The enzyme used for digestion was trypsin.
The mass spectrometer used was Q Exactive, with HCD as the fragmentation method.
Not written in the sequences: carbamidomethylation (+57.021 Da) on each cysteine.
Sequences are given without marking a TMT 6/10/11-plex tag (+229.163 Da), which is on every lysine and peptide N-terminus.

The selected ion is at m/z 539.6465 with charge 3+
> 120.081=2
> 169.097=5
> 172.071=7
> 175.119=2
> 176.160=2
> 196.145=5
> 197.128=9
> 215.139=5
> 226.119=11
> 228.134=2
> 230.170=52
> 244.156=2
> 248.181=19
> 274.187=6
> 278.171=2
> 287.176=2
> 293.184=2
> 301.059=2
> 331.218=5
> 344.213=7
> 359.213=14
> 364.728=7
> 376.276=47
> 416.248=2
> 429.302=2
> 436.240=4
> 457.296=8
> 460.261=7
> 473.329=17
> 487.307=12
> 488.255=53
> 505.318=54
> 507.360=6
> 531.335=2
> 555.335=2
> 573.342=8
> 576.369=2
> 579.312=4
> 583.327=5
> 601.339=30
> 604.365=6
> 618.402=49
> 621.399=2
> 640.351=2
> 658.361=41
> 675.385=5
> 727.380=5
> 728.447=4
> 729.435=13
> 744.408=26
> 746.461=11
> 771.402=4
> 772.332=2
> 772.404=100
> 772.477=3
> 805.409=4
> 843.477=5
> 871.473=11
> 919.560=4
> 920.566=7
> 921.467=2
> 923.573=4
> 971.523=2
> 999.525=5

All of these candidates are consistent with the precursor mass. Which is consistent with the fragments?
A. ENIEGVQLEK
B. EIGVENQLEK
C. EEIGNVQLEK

Candidate C: EEIGNVQLEK. The b and y ion matches total 8 for A, 7 for B and 11 for C.

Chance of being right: 99%
Peak annotations: y1 (376.276); y2 (505.318); y3 (618.402); y4 (746.461); b1 (359.213); b2 (488.255); b3 (601.339); b4 (658.361); b5 (772.404); b6 (871.473); b7 (999.525); y2-H2O (487.307); y2-H2O^2 (244.156); y4-H2O (728.447); y4-NH3 (729.435); y4-H2O^2 (364.728); b3-H2O (583.327); b4-H2O (640.351); a1 (331.218); a2 (460.261); a3 (573.342); a5 (744.408); a6 (843.477); int GN (172.071); int VQ (228.134); cleaved tag (230.170)